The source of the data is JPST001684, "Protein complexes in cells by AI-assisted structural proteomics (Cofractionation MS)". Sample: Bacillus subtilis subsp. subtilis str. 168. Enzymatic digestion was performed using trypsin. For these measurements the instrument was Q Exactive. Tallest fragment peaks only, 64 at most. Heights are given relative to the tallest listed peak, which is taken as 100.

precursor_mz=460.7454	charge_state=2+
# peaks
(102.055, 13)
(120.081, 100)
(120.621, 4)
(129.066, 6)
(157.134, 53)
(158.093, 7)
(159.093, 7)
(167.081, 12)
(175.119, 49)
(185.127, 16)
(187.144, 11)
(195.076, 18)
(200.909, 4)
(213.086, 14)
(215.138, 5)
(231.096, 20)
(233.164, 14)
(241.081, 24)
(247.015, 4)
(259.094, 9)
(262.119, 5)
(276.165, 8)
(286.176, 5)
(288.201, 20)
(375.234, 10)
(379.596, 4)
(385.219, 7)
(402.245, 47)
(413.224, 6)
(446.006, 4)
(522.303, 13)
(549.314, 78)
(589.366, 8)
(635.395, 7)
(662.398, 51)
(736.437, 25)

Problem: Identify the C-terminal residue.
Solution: R = arginine.

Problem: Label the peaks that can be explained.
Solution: 102.06 [a1+], 120.08 [Imm-F], 158.09 [y1-NH3+], 175.12 [y1+], 231.10 [a2+], 241.08 [b2-H2O+], 259.09 [b2+], 262.12 [internal FN], 288.20 [y2+], 385.22 [y3-NH3+], 402.25 [y3+], 549.31 [y4+], 662.40 [y5+]

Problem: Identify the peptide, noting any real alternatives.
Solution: EELFNLR
How sure: near certain

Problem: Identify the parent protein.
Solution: Large ribosomal subunit protein uL29 (rpmC, P12873), residues 23 to 29.